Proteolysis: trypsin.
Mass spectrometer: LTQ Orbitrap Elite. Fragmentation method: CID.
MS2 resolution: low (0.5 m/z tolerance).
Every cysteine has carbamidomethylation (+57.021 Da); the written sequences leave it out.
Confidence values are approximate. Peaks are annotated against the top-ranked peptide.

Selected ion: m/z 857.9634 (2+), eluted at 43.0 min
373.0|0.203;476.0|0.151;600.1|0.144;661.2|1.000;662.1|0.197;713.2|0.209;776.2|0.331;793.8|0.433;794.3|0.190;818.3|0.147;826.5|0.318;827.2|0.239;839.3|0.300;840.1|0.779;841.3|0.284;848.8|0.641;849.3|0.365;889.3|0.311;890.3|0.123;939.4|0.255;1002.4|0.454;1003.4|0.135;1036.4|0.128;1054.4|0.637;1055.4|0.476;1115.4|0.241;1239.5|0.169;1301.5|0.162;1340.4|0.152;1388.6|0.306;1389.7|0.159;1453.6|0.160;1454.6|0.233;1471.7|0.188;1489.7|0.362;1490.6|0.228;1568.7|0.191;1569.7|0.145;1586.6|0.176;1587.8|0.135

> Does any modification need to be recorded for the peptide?
No, nothing to report.

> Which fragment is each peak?
476.0 -> y4, 661.2 -> y6, 776.2 -> y7, 889.3 -> y8, 1002.4 -> y9, 1115.4 -> y10, 1301.5 -> y12, 1388.6 -> y13, 1489.7 -> y14, 1586.6 -> y15, 793.8 -> y15²⁺, 600.1 -> b6, 713.2 -> b7, 826.5 -> b8, 939.4 -> b9, 1054.4 -> b10, 1239.5 -> b12, 1340.4 -> b13, 1453.6 -> b14, 1568.7 -> b15, 1471.7 -> y14-H2O, 1036.4 -> b10-H2O, 848.8 -> precursor-H2O²⁺, 662.1 -> y6+i, 890.3 -> y8+i, 1003.4 -> y9+i, 1055.4 -> b10+i, 1389.7 -> y13+i, 1490.6 -> y14+i, 1587.8 -> y15+i

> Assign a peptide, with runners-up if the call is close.
KPTSGEILLDGQTIDK (confident, 99%)

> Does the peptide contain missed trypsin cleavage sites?
No site was missed.

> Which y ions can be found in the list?
y4, y6, y7, y8, y9, y10, y12, y13, y14 and y15.

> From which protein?
Heme ABC transporter ATP-binding protein (BMW22_20990, A0A1L3ZDV2, Rhizobium leguminosarum), residues 314 to 329; it is shared, with other genes numbering 15.